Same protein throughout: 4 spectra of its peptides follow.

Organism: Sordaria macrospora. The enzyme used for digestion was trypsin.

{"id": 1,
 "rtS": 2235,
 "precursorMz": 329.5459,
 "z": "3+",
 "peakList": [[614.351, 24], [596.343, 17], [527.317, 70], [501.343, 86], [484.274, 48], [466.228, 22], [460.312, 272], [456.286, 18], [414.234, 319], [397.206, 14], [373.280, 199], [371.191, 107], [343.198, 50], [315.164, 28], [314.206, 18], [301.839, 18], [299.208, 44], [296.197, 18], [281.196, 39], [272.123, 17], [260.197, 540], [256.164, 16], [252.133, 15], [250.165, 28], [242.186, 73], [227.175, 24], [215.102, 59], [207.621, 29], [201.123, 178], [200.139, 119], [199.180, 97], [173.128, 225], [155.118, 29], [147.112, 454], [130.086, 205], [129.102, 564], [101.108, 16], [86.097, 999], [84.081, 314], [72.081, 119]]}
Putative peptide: AKVDLSILK 0.99
Peaks accounted for:
- 147.112: y1
- 260.197: y2
- 373.280: y3
- 460.312: y4
- 200.139: b2
- 299.208: b3
- 414.234: b4
- 207.621: b4++
- 527.317: b5
- 614.351: b6
- 129.102: y1-H2O
- 130.086: y1-NH3
- 242.186: y2-H2O
- 281.196: b3-H2O
- 397.206: b4-NH3
- 596.343: b6-H2O
- 173.128: internal LS-CO
- 199.180: internal IL-CO
- 201.123: internal LS
- 215.102: internal VD
- 227.175: internal IL
- 296.197: internal LSI-H2O
- 314.206: internal LSI
- 343.198: internal KVD
- 72.081: immonium V
- 84.081: immonium K-NH3
- 86.097: immonium L/I
- 101.108: immonium K

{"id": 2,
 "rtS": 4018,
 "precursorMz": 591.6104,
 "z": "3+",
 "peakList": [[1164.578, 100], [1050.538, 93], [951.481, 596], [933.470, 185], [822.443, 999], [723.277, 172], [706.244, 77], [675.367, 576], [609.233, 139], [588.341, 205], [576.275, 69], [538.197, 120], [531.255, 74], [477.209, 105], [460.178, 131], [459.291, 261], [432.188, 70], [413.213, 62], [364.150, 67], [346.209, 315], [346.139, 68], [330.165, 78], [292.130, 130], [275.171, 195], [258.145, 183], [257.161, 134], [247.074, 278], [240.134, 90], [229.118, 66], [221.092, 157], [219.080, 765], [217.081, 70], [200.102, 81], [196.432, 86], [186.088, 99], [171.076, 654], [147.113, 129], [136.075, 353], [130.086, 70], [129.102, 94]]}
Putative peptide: DMYGAANVEFSELAQK 0.99
Peaks accounted for:
- 147.113: y1
- 275.171: y2
- 346.209: y3
- 459.291: y4
- 588.341: y5
- 675.367: y6
- 822.443: y7
- 951.481: y8
- 1050.538: y9
- 1164.578: y10
- 247.074: b2
- 538.197: b5
- 609.233: b6
- 723.277: b7
- 129.102: y1-H2O
- 130.086: y1-NH3
- 257.161: y2-H2O
- 258.145: y2-NH3
- 933.470: y8-H2O
- 706.244: b7-NH3
- 219.080: a2
- 186.088: internal AN
- 200.102: internal AQ
- 217.081: internal SE
- 221.092: internal YG
- 229.118: internal VE
- 292.130: internal YGA
- 330.165: internal SEL
- 346.139: internal EFS-H2O
- 364.150: internal EFS
- 136.075: immonium Y

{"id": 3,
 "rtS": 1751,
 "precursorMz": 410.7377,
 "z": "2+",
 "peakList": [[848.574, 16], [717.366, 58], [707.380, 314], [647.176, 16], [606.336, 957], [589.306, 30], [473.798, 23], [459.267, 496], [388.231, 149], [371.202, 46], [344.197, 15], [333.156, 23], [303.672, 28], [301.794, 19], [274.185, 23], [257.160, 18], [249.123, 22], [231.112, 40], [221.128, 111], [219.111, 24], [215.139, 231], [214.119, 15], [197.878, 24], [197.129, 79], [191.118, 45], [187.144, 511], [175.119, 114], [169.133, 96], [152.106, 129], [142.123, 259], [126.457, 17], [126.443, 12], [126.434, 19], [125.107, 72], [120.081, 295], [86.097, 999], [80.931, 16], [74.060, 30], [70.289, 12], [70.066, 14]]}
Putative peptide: LTFANVR 0.99
Peaks accounted for:
- 175.119: y1
- 274.185: y2
- 388.231: y3
- 459.267: y4
- 606.336: y5
- 303.672: y5++
- 707.380: y6
- 215.139: b2
- 257.160: y2-NH3
- 371.202: y3-NH3
- 589.306: y5-NH3
- 197.129: b2-H2O
- 344.197: b3-H2O
- 187.144: a2
- 191.118: internal FA-CO
- 214.119: internal NV
- 219.111: internal FA
- 221.128: internal TF-CO
- 231.112: internal TF-H2O
- 249.123: internal TF
- 333.156: internal FAN
- 74.060: immonium T
- 86.097: immonium L/I
- 120.081: immonium F

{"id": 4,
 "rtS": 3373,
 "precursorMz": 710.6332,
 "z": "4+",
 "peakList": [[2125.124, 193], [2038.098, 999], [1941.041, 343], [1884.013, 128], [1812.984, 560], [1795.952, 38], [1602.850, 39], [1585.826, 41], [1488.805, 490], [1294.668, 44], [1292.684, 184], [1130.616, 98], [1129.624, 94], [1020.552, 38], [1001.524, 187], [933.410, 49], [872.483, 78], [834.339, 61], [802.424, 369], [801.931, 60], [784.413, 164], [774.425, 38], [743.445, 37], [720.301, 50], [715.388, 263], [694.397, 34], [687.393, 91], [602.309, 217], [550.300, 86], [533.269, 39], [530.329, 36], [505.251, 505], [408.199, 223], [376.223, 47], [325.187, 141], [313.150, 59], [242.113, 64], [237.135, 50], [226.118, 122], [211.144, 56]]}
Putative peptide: VHGGGPPISPGAPLNPVYKEENVEILR 0.99
Peaks accounted for:
- 530.329: y4
- 743.445: y6
- 872.483: y7
- 1001.524: y8
- 1129.624: y9
- 1292.684: y10
- 1488.805: y12
- 1602.850: y13
- 801.931: y13++
- 1812.984: y15
- 1884.013: y16
- 1941.041: y17
- 2038.098: y18
- 2125.124: y19
- 237.135: b2
- 408.199: b5
- 505.251: b6
- 602.309: b7
- 715.388: b8
- 802.424: b9
- 774.425: b17++
- 1585.826: y13-NH3
- 1795.952: y15-NH3
- 784.413: b9-H2O
- 687.393: a8
- 211.144: internal PI
- 226.118: internal PGA
- 242.113: internal SPG
- 313.150: internal SPGA
- 325.187: internal PLN
- 550.300: internal PGAPLN

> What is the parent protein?
C-1-tetrahydrofolate synthase, cytoplasmic (SMACR_06300, A0A8S9A023).

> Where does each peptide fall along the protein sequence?
AKVDLSILK (556-564), LTFANVR (607-613), VHGGGPPISPGAPLNPVYKEENVEILR (918-944), DMYGAANVEFSELAQK (1047-1062).

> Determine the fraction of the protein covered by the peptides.
Covered residues: 59/1150 (5%).